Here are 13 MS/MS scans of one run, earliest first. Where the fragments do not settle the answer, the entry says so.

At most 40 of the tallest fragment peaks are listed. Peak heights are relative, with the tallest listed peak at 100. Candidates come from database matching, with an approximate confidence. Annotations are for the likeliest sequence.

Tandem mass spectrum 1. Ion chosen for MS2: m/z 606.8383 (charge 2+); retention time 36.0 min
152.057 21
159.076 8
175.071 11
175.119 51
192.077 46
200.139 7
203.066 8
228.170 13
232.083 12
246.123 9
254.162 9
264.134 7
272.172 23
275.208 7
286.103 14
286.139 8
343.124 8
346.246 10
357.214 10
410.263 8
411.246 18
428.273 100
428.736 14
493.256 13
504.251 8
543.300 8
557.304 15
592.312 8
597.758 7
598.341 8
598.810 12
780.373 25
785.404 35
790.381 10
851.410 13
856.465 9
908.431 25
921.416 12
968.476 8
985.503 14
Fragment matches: 175.119 [y1 +R]; 428.273 [y3 +PR]; 543.300 [y4 +D]; 856.465 [y7 +ALE]; 428.736 [y7 2+]; 985.503 [y8 +E]; 493.256 [y8 2+]; 557.304 [y9 2+ +K]; 228.170 [b2 +VK]; 357.214 [b3 +E]; 785.404 [b7]; 410.263 [y3-H2O]; 411.246 [y3-NH3]; 968.476 [y8-NH3]; 254.162 [int(PR)]
Sequence: VKEALEDPRR (confidence 99%)
Cleavages seen: 6 of 9 | Taxon: Ruegeria pomeroyi | Neutral mass: 1211.662 Da

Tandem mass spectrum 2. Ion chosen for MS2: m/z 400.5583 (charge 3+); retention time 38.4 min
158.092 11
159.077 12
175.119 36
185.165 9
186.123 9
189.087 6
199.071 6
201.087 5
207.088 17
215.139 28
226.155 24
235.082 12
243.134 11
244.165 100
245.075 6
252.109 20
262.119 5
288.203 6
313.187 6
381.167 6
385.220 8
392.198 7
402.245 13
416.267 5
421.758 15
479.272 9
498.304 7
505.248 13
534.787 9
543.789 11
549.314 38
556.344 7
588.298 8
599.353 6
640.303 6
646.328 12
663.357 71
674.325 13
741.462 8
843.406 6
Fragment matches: 244.165 [y2 +PK]; 556.344 [y5 +QAL]; 741.462 [y7 +GK]; 421.758 [y8 2+ +T]; 479.272 [y9 2+ +D]; 543.789 [y10 2+ +E]; 243.134 [b2 +LE]; 226.155 [y2-H2O]; 534.787 [y10-H2O 2+]; 215.139 [a2]; 313.187 [int(QAL)]; 385.220 [int(GKQA)]
Sequence: LEDTGKQALPK (confidence 99%)
Cleavages seen: 6 of 10 | Taxon: Ruegeria pomeroyi | Neutral mass: 1198.653 Da

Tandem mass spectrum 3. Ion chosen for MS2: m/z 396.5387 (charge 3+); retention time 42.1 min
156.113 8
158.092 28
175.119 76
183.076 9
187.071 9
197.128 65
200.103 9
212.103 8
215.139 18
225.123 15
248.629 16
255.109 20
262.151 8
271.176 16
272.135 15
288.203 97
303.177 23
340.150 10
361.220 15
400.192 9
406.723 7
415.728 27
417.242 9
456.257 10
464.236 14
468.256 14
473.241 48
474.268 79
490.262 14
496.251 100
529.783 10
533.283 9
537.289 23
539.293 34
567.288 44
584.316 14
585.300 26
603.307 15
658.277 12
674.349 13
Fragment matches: 175.119 [y1 +R]; 288.203 [y2 +L]; 417.242 [y3 +E]; 474.268 [y4 +G]; 603.307 [y5 +E]; 674.349 [y6 +A]; 415.728 [y7 2+ +R]; 473.241 [y8 2+ +D]; 529.783 [y9 2+ +L]; 585.300 [b5]; 158.092 [y1-NH3]; 271.176 [y2-NH3]; 456.257 [y4-H2O]; 406.723 [y7-H2O 2+]; 464.236 [y8-H2O 2+]; 225.123 [b2-H2O]; 340.150 [b3-H2O]; 496.251 [b4-H2O]; 248.629 [b4-H2O 2+]; 567.288 [b5-H2O]; 215.139 [a2]; 187.071 [int(EG)]; 272.135 [int(DR)]
Sequence: ELDRAEGELR (confidence 99%)
Cleavages seen: 9 of 9 | Taxon: Ruegeria pomeroyi | Neutral mass: 1186.594 Da

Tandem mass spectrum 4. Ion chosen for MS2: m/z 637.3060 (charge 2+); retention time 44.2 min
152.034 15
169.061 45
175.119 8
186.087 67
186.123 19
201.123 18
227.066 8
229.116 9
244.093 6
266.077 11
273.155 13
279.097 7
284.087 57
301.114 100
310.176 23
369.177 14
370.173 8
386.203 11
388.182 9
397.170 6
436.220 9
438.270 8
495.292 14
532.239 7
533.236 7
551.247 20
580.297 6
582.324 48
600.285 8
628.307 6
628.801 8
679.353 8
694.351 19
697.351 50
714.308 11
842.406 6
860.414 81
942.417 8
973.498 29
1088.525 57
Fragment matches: 310.176 [y2 +YK]; 438.270 [y3 +K]; 495.292 [y4 +G]; 582.324 [y5 +S]; 697.351 [y6 +D]; 860.414 [y7 +Y]; 973.498 [y8 +L]; 1088.525 [y9 +D]; 186.087 [b2 +GQ]; 301.114 [b3 +D]; 842.406 [y7-H2O]; 600.285 [y10-NH3 2+]; 169.061 [b2-NH3]; 284.087 [b3-NH3]; 397.170 [b4-NH3]; 628.307 [precursor-H2O 2+]; 186.123 [int(GK)]; 201.123 [int(DL-CO)]; 229.116 [int(DL)]; 244.093 [int(QD)]; 273.155 [int(SGK)]; 279.097 [int(YD)]; 388.182 [int(DSGK)]; 436.220 [int(SGKY)]
Sequence: GQDLYDSGKYK (confidence 99%)
Cleavages seen: 8 of 10 | Taxon: Ruegeria pomeroyi | Neutral mass: 1272.597 Da

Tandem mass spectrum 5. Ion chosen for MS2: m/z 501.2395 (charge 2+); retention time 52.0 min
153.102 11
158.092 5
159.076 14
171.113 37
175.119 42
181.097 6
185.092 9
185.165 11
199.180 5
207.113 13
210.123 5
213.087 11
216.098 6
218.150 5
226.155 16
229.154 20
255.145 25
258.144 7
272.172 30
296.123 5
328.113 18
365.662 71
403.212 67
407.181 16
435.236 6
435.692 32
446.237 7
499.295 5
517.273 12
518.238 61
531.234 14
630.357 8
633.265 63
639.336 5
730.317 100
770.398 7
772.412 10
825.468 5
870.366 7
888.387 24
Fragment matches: 175.119 [y1 +R]; 272.172 [y2 +P]; 403.212 [y3 +M]; 518.238 [y4 +D]; 633.265 [y5 +D]; 365.662 [y6 2+ +P]; 888.387 [y8 +GT]; 171.113 [b2 +LG]; 158.092 [y1-NH3]; 255.145 [y2-NH3]; 407.181 [y7-H2O 2+]; 435.692 [y8-H2O 2+]; 153.102 [b2-H2O]; 159.076 [int(GT)]; 185.092 [int(PD-CO)]; 213.087 [int(PD)]; 328.113 [int(PDD)]
Sequence: LGTPDDMPR (confidence 99%)
Cleavages seen: 8 of 8 | Taxon: Ruegeria pomeroyi | Neutral mass: 1000.464 Da

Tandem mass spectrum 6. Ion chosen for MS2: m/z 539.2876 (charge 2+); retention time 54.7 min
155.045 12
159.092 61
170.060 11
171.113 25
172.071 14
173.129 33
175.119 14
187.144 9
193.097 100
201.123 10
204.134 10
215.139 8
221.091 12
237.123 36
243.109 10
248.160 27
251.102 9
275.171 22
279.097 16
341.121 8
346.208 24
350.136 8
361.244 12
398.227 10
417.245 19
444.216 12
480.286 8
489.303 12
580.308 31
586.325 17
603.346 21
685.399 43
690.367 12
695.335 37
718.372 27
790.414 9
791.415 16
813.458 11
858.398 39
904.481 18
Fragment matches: 175.119 [y1 +R]; 685.399 [y6]; 813.458 [y7 +Q]; 398.227 [y7-H2O 2+]; 237.123 [a2]
Sequence: TYQPSNLVR (confidence 85%)
Cleavages seen: 3 of 8 | Taxon: Ruegeria pomeroyi | Neutral mass: 1076.561 Da
Looks chimeric with: GYYDYAAGAK, charge 2, m/z 539.74; its peaks: 221.091 [b2]; 275.171 [y3]; 346.208 [y4]; 417.245 [y5]; 580.308 [y6]; 695.335 [y7]; 858.398 [y8]

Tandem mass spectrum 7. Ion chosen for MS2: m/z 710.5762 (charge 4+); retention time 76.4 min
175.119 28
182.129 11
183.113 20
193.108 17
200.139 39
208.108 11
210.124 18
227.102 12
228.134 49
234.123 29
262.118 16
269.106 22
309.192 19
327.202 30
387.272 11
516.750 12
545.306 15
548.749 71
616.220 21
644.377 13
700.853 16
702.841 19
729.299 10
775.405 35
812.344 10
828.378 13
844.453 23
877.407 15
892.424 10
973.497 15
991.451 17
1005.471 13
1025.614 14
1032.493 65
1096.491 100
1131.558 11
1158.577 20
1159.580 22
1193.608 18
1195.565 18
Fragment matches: 175.119 [y1 +R]; 387.272 [y3 +VI]; 877.407 [y7]; 991.451 [y8 +N]; 828.378 [y14 2+]; 892.424 [y15 2+ +K]; 1005.471 [y17 2+ +PE]; 269.106 [b2 +HM]; 616.220 [b5 +MTD]; 729.299 [b6 +L]; 812.344 [b7-H2O]
Sequence: HMMTDLTPEKDGQINHNMEDDVIR (confidence 90%)
Cleavages seen: 10 of 23 | Taxon: Ruegeria pomeroyi | Neutral mass: 2838.276 Da
Looks chimeric with: NFGQEAEVAEIGR, charge 2, m/z 710.35; its peaks: 262.118 [b2]; 545.306 [y5]; 644.377 [y6]; 844.453 [y8]; 973.497 [y9]; 1158.577 [y11]

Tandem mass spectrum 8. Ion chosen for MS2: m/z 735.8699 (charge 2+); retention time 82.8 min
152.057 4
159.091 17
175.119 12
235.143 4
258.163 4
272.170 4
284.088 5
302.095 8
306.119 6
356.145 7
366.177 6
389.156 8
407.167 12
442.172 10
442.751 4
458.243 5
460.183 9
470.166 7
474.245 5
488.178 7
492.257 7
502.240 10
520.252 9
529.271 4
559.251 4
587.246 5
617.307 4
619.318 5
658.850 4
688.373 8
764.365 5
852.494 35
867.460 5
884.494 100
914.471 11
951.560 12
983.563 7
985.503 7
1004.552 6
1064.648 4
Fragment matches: 175.119 [y1 +R]; 688.373 [y7]; 884.494 [y9 +PV]; 442.751 [y9 2+]; 983.563 [y10 +V]; 302.095 [b3 +EGD]; 488.178 [b4 +W]; 587.246 [b5 +V]; 867.460 [y9-NH3]; 284.088 [b3-H2O]; 470.166 [b4-H2O]; 460.183 [a4]; 559.251 [a5]; 159.091 [immonium W]
Sequence: EGDWVPVASGQGLR (confidence 90%)
Cleavages seen: 5 of 13 | Taxon: Ruegeria pomeroyi | Neutral mass: 1469.725 Da

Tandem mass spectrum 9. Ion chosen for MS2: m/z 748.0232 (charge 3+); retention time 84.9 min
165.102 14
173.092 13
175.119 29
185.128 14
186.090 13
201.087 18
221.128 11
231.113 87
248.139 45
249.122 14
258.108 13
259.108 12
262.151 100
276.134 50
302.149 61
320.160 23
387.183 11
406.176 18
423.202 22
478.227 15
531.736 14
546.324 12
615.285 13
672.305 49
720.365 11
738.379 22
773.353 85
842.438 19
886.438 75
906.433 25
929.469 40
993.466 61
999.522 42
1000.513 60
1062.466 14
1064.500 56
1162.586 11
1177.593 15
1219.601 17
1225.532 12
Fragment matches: 175.119 [y1 +R]; 262.151 [y2 +S]; 478.227 [y4 +TD]; 615.285 [y5 +H]; 672.305 [y6 +G]; 773.353 [y7 +T]; 387.183 [y7 2+]; 886.438 [y8 +I]; 999.522 [y9 +I]; 1162.586 [y10 +Y]; 1219.601 [y11 +G]; 276.134 [b2 +QF]; 423.202 [b3 +F]; 259.108 [b2-NH3]; 406.176 [b3-NH3]; 1062.466 [b10-H2O]; 1225.532 [b11-H2O]; 248.139 [a2]; 258.108 [int(QE)]
Sequence: QFFQETGANGYIITGHTDSR (confidence 99%)
Cleavages seen: 12 of 19 | Taxon: Ruegeria pomeroyi | Neutral mass: 2241.048 Da
Looks chimeric with: FTALASGEVDM[Oxidation]LAR, charge 2, m/z 748.87; its peaks: 249.122 [b2]; 320.160 [b3]; 906.433 [y8]; 993.466 [y9]; 1064.500 [y10]; 1177.593 [y11]

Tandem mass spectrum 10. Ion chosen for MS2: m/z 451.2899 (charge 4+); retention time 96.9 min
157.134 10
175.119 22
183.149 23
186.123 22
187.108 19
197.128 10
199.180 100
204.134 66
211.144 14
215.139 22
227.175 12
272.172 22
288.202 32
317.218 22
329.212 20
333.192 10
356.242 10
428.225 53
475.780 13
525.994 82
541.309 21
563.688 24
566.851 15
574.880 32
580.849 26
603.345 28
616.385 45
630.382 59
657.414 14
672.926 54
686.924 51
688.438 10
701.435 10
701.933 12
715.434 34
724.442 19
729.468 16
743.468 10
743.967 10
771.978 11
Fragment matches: 204.134 [y2 +GK]; 317.218 [y3 +L]; 574.880 [y11 2+]; 525.994 [y15 3+]; 563.688 [y16 3+ +I]; 227.175 [b2 +LI]; 743.468 [b14 2+]; 186.123 [y2-H2O]; 187.108 [y2-NH3]; 701.435 [y13-H2O 2+]; 701.933 [y13-NH3 2+]; 199.180 [a2]; 428.225 [int(GVRD)]; 743.967 [b14 2+ 13C]
Sequence: LIGVRDPLGVRPLVLGK (confidence 90%)
Cleavages seen: 5 of 16 | Taxon: Ruegeria pomeroyi | Neutral mass: 1801.130 Da

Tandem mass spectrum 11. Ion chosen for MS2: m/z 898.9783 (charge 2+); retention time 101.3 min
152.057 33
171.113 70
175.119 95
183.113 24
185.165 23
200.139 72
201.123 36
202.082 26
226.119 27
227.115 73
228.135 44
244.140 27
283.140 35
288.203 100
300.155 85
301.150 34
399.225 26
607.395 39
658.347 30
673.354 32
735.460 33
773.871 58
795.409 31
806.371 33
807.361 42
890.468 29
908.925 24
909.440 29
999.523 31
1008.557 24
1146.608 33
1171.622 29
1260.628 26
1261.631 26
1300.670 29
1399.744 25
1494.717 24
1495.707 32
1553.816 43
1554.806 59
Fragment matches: 175.119 [y1 +R]; 1553.816 [y15]; 244.140 [b2 +SR]; 227.115 [b2-NH3]; 890.468 [precursor-NH3 2+]; 1554.806 [y15 13C]
Sequence: SRPSPEELAEITLGAAR (confidence 60%)
Neutral mass: 1795.942 Da

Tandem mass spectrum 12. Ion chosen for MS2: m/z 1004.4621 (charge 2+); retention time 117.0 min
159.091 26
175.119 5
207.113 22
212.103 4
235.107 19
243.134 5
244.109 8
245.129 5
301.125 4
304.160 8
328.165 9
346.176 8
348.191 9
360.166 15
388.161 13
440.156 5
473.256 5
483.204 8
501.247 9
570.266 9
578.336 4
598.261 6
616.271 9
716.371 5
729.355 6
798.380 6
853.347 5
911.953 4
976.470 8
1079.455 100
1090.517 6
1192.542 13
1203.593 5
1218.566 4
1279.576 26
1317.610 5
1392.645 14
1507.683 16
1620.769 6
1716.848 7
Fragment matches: 1079.455 [y9]; 1192.542 [y10 +I]; 1279.576 [y11 +S]; 1392.645 [y12 +L]; 1507.683 [y13 +D]; 1620.769 [y14 +L]; 388.161 [b4]; 501.247 [b5 +L]; 616.271 [b6 +D]; 729.355 [b7 +L]; 598.261 [b6-H2O]; 798.380 [b8-H2O]; 360.166 [a4]; 244.109 [int(GW)]; 159.091 [immonium W]
Sequence: SGGWLDLSIPEQC[Carbamidomethyl]RDFAG (confidence 90%)
Cleavages seen: 6 of 17 | Taxon: Ruegeria pomeroyi | Neutral mass: 2006.910 Da
Looks chimeric with: SFLAGNTGAQAGGWFSKEINGPEDFNGLK, charge 3, m/z 1004.82; its peaks: 235.107 [b2]; 348.191 [b3]; 976.470 [y9]; 1090.517 [y10]; 1203.593 [y11]

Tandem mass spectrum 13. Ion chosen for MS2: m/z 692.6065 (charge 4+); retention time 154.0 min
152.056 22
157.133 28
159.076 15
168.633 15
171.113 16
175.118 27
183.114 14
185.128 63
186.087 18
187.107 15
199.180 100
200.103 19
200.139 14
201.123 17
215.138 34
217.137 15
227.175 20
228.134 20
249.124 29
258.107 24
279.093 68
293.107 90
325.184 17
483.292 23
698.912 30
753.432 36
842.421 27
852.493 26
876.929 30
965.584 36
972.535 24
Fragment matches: 175.118 [y1 +R]; 753.432 [y6]; 852.493 [y7 +V]; 965.584 [y8 +I]; 483.292 [y8 2+]; 227.175 [b2 +II]; 199.180 [a2]; 258.107 [int(AAD)]
Sequence: IIDGNRDMDSVAADVTEIVLTHLNR (confidence 60%)
Neutral mass: 2766.397 Da

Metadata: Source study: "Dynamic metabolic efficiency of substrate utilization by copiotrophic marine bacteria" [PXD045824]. Organisms in this study: Alteromonas macleodii and Ruegeria pomeroyi DSS-3. Protein extracts, tryptic digest; trap and C18 Reprosil-Gold nanoLC column, 190 min formic acid/acetonitrile gradient; Orbitrap Fusion, orbitrap MS1 at 240000 resolution, data-dependent ion-trap MS/MS, label-free. Conditions of this sample: strain: DSS-3; material: cells; medium: glucose + acetate. Peptides were produced with trypsin as the protease. The spectra were recorded on Orbitrap Fusion.